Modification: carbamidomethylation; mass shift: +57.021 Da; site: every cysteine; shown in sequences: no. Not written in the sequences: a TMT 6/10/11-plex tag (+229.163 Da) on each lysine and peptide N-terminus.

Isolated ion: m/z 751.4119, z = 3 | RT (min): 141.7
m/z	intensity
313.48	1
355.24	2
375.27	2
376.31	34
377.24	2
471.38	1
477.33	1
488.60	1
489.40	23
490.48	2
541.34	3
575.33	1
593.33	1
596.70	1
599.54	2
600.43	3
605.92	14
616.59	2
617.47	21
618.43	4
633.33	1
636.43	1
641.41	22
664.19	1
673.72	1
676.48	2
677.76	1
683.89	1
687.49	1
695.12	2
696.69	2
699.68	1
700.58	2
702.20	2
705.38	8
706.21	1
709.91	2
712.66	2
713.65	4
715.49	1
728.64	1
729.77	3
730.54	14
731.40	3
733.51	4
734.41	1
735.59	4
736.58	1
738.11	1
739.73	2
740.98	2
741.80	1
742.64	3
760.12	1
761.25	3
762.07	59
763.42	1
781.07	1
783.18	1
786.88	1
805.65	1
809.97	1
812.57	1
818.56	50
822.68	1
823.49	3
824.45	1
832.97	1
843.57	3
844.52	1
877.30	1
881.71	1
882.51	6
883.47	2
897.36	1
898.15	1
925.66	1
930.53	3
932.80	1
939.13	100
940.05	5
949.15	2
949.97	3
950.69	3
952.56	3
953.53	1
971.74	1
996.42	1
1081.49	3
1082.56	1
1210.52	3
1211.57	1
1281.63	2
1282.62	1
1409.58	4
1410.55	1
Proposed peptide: VDMTFEEEAQLLQLK, probability 0.99
Modifications: only the fixed ones
Mass error: -1.6 ppm
Explained intensity: 79%
Protein match: Peptidyl-prolyl cis-trans isomerase FKBP8 (FKBP8, Q14318)
Neutral mass: 2251.214 Da
Stretches of unproven order: V1-F5
Fragment ions: 376.31 y1; 377.24 y1 M+1; 489.40 y2; 490.48 y2 M+1; 541.34 b7^2; 599.54 y3-H2O; 600.43 y3-NH3; 605.92 b8^2; 617.47 y3; 618.43 y3 M+1; 641.41 b9^2; 705.38 b10^2; 730.54 y4; 731.40 y4 M+1; 762.07 b11^2; 818.56 b12^2; 823.49 b5; 824.45 b5 M+1; 843.57 y5; 844.52 y5 M+1; 882.51 b13^2; 939.13 b14^2; 952.56 b6; 953.53 b6 M+1; 1081.49 b7; 1082.56 b7 M+1; 1210.52 b8; 1211.57 b8 M+1; 1281.63 b9; 1282.62 b9 M+1; 1409.58 b10; 1410.55 b10 M+1

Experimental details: Sampled organism(s): Homo sapiens. Proteolysis: trypsin. Which instrument and fragmentation? Orbitrap Fusion Lumos and CID. MS2 resolution: low (0.5 m/z tolerance).